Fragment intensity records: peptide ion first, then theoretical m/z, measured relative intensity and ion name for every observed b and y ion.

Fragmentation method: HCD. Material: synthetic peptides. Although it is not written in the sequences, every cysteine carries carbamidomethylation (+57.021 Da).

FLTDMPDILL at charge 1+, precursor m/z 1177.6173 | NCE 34
245.186 (22) <y2>
261.160 (100) <b2>
358.270 (8) <y3>
362.207 (21) <b3>
477.234 (60) <b4>
570.350 (31) <y5>
608.275 (13) <b5>

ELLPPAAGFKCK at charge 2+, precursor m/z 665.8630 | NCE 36
147.113 (21) <y1>
243.134 (66) <b2>
307.143 (19) <y2>
391.205 (3) <y7(2+)>
435.238 (11) <y3>
439.731 (48) <y8(2+)>
488.258 (100) <y9(2+)>
639.328 (13) <y5>
710.365 (21) <y6>
781.403 (27) <y7>
878.455 (76) <y8>
975.508 (89) <y9>
1088.592 (3) <y10>

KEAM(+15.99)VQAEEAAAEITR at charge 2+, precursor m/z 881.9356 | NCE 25
175.119 (28) <y1>
258.145 (11) <b2>
276.167 (16) <y2>
329.182 (13) <b3>
389.251 (28) <y3>
476.217 (17) <b4>
518.293 (20) <y4>
575.286 (48) <b5>
589.330 (21) <y5>
660.367 (27) <y6>
703.344 (36) <b6>
731.405 (42) <y7>
774.381 (17) <b7>
817.888 (19) <y15(2+)>
860.447 (59) <y8>
903.424 (25) <b8>
989.490 (70) <y9>
1032.467 (18) <b9>
1060.527 (100) <y10>
1174.541 (14) <b11>
1188.585 (87) <y11>
1287.654 (36) <y12>
1505.726 (18) <y14>

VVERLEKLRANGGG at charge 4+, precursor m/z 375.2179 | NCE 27
133.061 (32) <y2>
190.082 (7) <y3>
199.144 (17) <b2>
375.236 (45) <b9(3+)>
433.909 (44) <y12(3+)>
436.930 (6) <b11(3+)>
455.937 (15) <b12(3+)>
466.932 (100) <y13(3+)>
474.944 (6) <b13(3+)>
531.263 (6) <y6>
585.839 (6) <y11(2+)>
644.347 (14) <y7>
650.360 (19) <y12(2+)>
683.402 (11) <b12(2+)>

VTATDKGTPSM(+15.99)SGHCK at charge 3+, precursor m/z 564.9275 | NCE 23
201.123 (27) <b2>
307.143 (2) <y2>
373.208 (2) <b4>
387.703 (2) <b8(2+)>
460.192 (14) <y8(2+)>
501.224 (3) <y4>
553.263 (2) <b11(2+)>
603.274 (5) <y11(2+)>
660.787 (4) <y12(2+)>
693.820 (2) <b14(2+)>
711.311 (18) <y13(2+)>
746.830 (100) <y14(2+)>
774.399 (5) <b8>
797.353 (31) <y15(2+)>
919.376 (3) <y8>

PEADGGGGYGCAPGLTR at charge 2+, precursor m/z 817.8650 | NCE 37
175.119 (44) <y1>
227.103 (100) <b2>
276.167 (10) <y2>
298.140 (27) <b3>
413.167 (27) <b4>
543.325 (76) <y5>
614.362 (22) <y6>
774.393 (16) <y7>
831.414 (52) <y8>
994.477 (16) <y9>
1051.499 (21) <y10>
1108.520 (27) <y11>
1165.542 (30) <y12>
1222.563 (81) <y13>
1337.590 (41) <y14>
1408.627 (42) <y15>
1537.670 (18) <y16>

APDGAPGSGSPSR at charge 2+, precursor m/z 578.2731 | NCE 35
169.097 (6) <b2>
175.119 (4) <y1>
284.124 (6) <b3>
341.146 (25) <b4>
372.685 (10) <y8(2+)>
412.183 (24) <b5>
446.236 (3) <y4>
542.755 (13) <y12(2+)>
647.311 (3) <y7>
744.363 (100) <y8>
815.401 (3) <y9>
872.422 (11) <y10>
987.449 (17) <y11>

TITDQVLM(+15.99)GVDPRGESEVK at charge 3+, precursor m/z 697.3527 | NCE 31
147.113 (25) <y1>
215.139 (43) <b2>
246.181 (21) <y2>
451.241 (86) <y8(2+)>
462.256 (3) <y4>
586.799 (11) <y11(2+)>
660.317 (14) <y12(2+)>
716.859 (39) <y13(2+)>
766.393 (15) <y14(2+)>
830.422 (15) <y15(2+)>
887.936 (15) <y16(2+)>
901.474 (100) <y8>
938.459 (46) <y17(2+)>
1172.591 (12) <y11>

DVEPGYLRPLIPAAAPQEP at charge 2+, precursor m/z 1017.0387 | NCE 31
116.071 (9) <y1>
215.103 (8) <b2>
344.145 (6) <b3>
373.172 (10) <y3>
470.225 (100) <y4>
541.262 (15) <y5>
746.912 (7) <b14(2+)>
780.389 (16) <y8>
930.468 (12) <b8>
1253.689 (41) <b11>
1421.779 (5) <b13>
1492.816 (11) <b14>
1535.858 (13) <y14>
1563.853 (29) <b15>

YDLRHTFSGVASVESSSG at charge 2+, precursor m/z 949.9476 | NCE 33
163.071 (27) <y2>
250.103 (11) <y3>
539.259 (94) <b9(2+)>
548.283 (14) <b4>
588.793 (100) <b10(2+)>
624.312 (95) <b11(2+)>
667.828 (58) <b12(2+)>
685.342 (15) <b5>
781.884 (18) <b14(2+)>
786.389 (13) <b6>
933.458 (15) <b7>
1077.511 (30) <b9>
1176.580 (29) <b10>
1247.617 (30) <b11>
1334.649 (18) <b12>
1433.717 (17) <b13>
1562.760 (10) <b14>

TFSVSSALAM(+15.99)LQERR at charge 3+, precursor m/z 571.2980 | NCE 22
166.114 (1) <y2(2+)>
249.123 (17) <b2>
331.220 (1) <y2>
336.155 (3) <b3>
351.206 (1) <y5(2+)>
435.224 (1) <b4>
460.243 (1) <y7(2+)>
516.785 (1) <y8(2+)>
522.256 (1) <b5>
552.303 (1) <y9(2+)>
595.819 (4) <y10(2+)>
639.335 (19) <y11(2+)>
688.869 (10) <y12(2+)>
732.385 (100) <y13(2+)>
769.388 (1) <b14(2+)>
805.920 (3) <y14(2+)>